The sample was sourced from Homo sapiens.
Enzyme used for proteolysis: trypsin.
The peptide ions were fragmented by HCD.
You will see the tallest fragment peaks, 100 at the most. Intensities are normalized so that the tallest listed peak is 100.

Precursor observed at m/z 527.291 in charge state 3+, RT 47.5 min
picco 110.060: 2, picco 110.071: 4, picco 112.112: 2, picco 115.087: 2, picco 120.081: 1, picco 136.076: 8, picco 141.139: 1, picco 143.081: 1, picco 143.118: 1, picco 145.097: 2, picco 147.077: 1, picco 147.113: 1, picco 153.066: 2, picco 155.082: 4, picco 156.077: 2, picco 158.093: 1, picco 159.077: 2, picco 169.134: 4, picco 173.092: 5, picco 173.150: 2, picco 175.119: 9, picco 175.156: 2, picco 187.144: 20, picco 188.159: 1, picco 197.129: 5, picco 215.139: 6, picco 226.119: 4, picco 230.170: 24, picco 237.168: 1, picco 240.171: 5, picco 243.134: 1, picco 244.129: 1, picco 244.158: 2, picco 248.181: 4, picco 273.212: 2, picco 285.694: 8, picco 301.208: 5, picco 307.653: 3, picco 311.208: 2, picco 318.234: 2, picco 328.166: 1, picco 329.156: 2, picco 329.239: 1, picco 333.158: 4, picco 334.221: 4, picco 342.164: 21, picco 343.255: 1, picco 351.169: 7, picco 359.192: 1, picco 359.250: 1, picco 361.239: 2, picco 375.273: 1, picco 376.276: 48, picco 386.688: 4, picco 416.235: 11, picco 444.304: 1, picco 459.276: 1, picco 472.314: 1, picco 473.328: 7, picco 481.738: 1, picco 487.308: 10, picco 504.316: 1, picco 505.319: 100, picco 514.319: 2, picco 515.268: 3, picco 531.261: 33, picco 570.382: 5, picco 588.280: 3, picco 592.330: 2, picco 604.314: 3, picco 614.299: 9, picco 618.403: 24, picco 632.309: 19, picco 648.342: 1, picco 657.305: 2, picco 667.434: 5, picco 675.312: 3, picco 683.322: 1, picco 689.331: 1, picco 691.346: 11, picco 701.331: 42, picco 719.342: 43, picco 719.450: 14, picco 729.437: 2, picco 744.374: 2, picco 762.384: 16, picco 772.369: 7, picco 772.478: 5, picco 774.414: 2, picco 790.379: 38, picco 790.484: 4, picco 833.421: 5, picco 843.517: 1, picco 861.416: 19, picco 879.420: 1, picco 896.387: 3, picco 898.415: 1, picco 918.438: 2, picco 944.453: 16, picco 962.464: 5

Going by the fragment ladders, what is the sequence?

A precursor at m/z 527.291 with charge 3+ means a neutral mass of 1578.851 Da.

Reading the y ions from the C-terminus, with water plus a proton (19.018) as the start:
y1 376.276: +357.258 = K(+229.16)
y2 505.319: +129.043 = E
y3 618.403: +113.084 = L/I
y4 719.450: +101.047 = T
y5 790.484: +71.034 = A
What is left from the last y ion to MH+: 789.37 = an open gap

b ladder from the N-terminus, baseline proton = 1.007:
b1 301.208: +300.201 = A with the terminal +229.16
b2 416.235: +115.027 = D
b3 531.261: +115.026 = D
b4 632.309: +101.048 = T
b5 719.342: +87.033 = S
b6 790.379: +71.037 = A
b7 861.416: +71.037 = A
b8 962.464: +101.048 = T
MH+ less water exceeds the last b ion by 599.38, corresponding to an open gap

Peptide match [TMT6plex]-ADDTSAATIEK[TMT6plex]; calc. mass 1578.851 Da. Telling L from I takes more than these masses.

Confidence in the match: confident
Peak assignments: 505.319 y2, 376.276 y1, 719.342 b5, 701.331 b5-H2O, 790.379 b6, 531.261 b3, 618.403 y3, 230.170 intact tag, 187.144 internal TI-CO, 861.416 b7, 632.309 b4, 944.453 b8-H2O, 762.384 a6, 719.450 y4, 416.235 b2, 691.346 a5, 487.308 y2-H2O, 614.299 b4-H2O, 772.369 b6-H2O, 215.139 internal TI, 197.129 internal TI-H2O, 772.478 y5-H2O, 962.464 b8, 301.208 b1, 173.092 internal AT, 833.421 a7, 790.484 y5, 226.119 internal AAT-H2O, 155.082 internal AT-H2O, 604.314 a4, 145.097 internal AT-CO, 115.087 internal AA-CO, 273.212 a1, 244.158 y2-H2O++, 159.077 internal SA, 843.517 y6-H2O, 359.250 y1-NH3, 244.129 internal AAT, 143.081 internal AA, 243.134 internal IE